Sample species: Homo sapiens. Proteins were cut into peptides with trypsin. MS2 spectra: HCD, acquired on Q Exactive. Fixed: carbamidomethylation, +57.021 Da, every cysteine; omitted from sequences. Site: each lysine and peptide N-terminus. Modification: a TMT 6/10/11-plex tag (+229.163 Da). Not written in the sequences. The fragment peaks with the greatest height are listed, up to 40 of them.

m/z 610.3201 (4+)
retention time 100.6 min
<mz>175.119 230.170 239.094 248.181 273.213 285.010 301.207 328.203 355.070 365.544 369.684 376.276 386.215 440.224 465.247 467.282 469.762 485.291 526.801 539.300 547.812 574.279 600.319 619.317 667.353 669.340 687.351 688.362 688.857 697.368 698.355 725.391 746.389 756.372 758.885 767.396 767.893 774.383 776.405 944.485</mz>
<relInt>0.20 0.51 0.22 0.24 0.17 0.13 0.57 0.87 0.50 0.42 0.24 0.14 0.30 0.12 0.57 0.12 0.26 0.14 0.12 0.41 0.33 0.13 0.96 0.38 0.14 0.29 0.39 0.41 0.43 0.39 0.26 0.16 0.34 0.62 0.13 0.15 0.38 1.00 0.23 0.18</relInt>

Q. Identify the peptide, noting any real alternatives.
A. APSDSSLGTPSDGRPELRGPGR
Probability correct: 0.99

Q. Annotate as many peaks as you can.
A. y1 175.119 | intact tag 230.170 | a1 273.213 | b1 301.207 | y6++ 328.203 | y10+++ 365.544 | y4 386.215 | int(GRPE) 440.224 | y13+++ 465.247 | b3-H2O 467.282 | b3 485.291 | y10-NH3++ 539.300 | y10++ 547.812 | b4 600.319 | b5-H2O 669.340 | b5 687.351 | y13-H2O++ 688.362 | y13-NH3++ 688.857 | y13++ 697.368 | a6 746.389 | b6-H2O 756.372 | y15-H2O++ 767.396 | y15-NH3++ 767.893 | b6 774.383 | y15++ 776.405 | b8 944.485

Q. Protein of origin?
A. Cdc42-interacting protein 4 (TRIP10, Q15642), residues 294 to 315.

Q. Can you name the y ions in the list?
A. y1, y4, y6, y10, y13 and y15.